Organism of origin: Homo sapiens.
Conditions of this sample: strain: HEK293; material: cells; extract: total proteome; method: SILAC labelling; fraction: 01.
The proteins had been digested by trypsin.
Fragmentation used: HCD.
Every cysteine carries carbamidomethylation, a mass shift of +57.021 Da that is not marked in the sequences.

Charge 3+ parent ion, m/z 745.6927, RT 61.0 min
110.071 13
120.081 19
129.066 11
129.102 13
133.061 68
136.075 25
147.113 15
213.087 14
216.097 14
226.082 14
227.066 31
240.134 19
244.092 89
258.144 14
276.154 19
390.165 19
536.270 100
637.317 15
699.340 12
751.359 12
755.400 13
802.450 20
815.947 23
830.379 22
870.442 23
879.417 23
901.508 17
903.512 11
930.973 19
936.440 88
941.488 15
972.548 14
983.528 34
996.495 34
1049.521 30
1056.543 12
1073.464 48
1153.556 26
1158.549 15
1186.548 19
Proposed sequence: DQMDDLRAQILGGANTPYEK (confidence 99%)
Mods: none; Molecular formula: C94H151N27O34S; Calculated mass: 2234.0637 Da; Precursor neutral mass: 2234.056 Da; Order not fixed by the main ion series: D1-Q2, L6-Q9, G13-A14, P17-Y18
Peak annotations:
  129.066 int(GA)
  129.102 y1-18
  136.075 Imm-Y
  147.113 y1
  216.097 a2
  226.082 b2-18
  227.066 b2-17
  244.092 b2
  258.144 y2-18
  276.154 y2
  390.165 int(PYE)
  536.270 y4
  637.317 y5
  751.359 y6
  815.947 y15^2
  879.417 y8
  930.973 y17^2
  936.440 y9
  996.495 y18^2
  1049.521 y10
  1073.464 b9
  1158.549 a10
  1186.548 b10